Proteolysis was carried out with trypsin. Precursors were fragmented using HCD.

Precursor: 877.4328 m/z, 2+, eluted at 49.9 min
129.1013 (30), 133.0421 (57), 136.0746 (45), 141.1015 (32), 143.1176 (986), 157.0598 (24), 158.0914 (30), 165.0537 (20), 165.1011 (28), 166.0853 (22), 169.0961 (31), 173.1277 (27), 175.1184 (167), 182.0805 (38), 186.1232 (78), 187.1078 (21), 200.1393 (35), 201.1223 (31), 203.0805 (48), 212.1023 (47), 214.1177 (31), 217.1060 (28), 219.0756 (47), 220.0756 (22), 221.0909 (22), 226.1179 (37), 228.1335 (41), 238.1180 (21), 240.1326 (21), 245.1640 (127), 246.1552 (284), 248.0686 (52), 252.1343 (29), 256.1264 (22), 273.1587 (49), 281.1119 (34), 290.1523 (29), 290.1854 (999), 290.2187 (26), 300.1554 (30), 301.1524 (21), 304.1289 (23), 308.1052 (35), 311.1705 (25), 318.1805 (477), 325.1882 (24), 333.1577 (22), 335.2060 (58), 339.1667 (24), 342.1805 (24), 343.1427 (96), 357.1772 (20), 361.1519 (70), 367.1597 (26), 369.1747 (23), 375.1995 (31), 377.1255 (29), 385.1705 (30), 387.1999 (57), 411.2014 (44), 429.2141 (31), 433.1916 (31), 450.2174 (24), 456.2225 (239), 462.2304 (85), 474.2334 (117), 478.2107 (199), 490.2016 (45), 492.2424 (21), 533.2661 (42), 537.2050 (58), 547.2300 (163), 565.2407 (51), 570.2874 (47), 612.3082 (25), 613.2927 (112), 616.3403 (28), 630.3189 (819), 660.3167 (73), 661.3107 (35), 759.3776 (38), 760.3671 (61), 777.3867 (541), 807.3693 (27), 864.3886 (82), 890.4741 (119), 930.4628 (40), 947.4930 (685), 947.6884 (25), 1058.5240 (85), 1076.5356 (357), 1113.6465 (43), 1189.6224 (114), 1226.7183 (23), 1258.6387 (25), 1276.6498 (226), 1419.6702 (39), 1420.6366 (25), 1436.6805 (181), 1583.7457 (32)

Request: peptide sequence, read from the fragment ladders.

The precursor has m/z 877.4328 and charge 2+, which gives a neutral mass of 1752.851 Da.

Reading the y ions from the C-terminus, with water plus a proton (19.018) as the start:
y1 175.1184: +156.1006 = R
y2 246.1552: +71.0368 = A
y3 375.1995: +129.0443 = E
y4 462.2304: +87.0309 = S
y5 533.2661: +71.0357 = A
y6 630.3189: +97.0528 = P
y7 777.3867: +147.0678 = F
y8 890.4741: +113.0874 = L/I
y9 947.4930: +57.0189 = G
y10 1076.5356: +129.0426 = E
y11 1189.6224: +113.0868 = L/I
y12 1276.6498: +87.0274 = S
y13 1436.6805: +160.0307 = C(+57.02)
y14 1583.7457: +147.0652 = F
What is left from the last y ion to MH+: 170.11 = L/I with the terminal +57.02

Start at 1.007 (a proton) and follow the b series from the N-terminus:
b(n) 318.1805: +317.1732 = an unassigned stretch
b(n) 478.2107: +160.0302 = C(+57.02)
b(n) 565.2407: +87.0300 = S
b(n) 807.3693: +242.1286 = a gap, perhaps E + L/I, or K + N
b(n) 864.3886: +57.0193 = G

The peptide comes out as [+57.0215]-LFC[+57.0215]SLEGLFPASEAR, calculated mass 1752.851 Da. Telling L from I takes more than these masses.

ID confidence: 85%
Peak labels:
mz,ion
290.1854,a2
143.1176,a1
630.3189,y6
947.4930,y9
777.3867,y7
318.1805,b2
1076.5356,y10
246.1552,y2
1276.6498,y12
478.2107,b3
1436.6805,y13
175.1184,y1
547.2300,b4-H2O
890.4741,y8
1189.6224,y11
613.2927,y6-NH3
343.1427,int(C[+57.0215]SL-H2O)
1058.5240,y10-H2O
462.2304,y4
864.3886,b7
660.3167,b5-H2O
361.1519,int(C[+57.0215]SL)
760.3671,y7-NH3
133.0421,immonium C(cam)
248.0686,int(C[+57.0215]S)
565.2407,b4
533.2661,y5
930.4628,y9-NH3
759.3776,y7-H2O
308.1052,int(FC[+57.0215])
1583.7457,y14
141.1015,int(PA-CO)
375.1995,y3
201.1223,int(SL)
169.0961,int(PA)
385.1705,int(PASE)
158.0914,y1-NH3
300.1554,int(LEG)
173.1277,int(SL-CO)
807.3693,b6
1258.6387,y12-H2O
612.3082,y6-H2O
450.2174,a3
256.1264,int(PAS)
220.0756,int(C[+57.0215]S-CO)
238.1180,int(PAS-H2O)